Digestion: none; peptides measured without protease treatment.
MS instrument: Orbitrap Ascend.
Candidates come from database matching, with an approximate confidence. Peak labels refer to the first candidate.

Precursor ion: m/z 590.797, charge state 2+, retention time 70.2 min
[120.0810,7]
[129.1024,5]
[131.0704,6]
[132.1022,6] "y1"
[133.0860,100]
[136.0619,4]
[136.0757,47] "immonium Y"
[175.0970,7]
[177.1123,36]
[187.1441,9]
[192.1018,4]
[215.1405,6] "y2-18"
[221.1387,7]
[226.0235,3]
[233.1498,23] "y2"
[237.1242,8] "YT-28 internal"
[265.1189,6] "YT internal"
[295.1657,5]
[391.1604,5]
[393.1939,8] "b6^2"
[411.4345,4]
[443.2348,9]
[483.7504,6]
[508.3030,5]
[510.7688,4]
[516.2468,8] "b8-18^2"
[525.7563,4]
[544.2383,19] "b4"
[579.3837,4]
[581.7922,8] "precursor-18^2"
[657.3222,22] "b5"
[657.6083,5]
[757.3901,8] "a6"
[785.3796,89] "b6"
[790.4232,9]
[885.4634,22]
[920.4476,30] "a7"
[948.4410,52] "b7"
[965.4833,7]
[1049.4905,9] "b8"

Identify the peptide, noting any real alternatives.
REEELQYTL (confidence 99%)

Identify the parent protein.
Multimerin-2 (MMRN2, Q9H8L6), residues 390 to 398.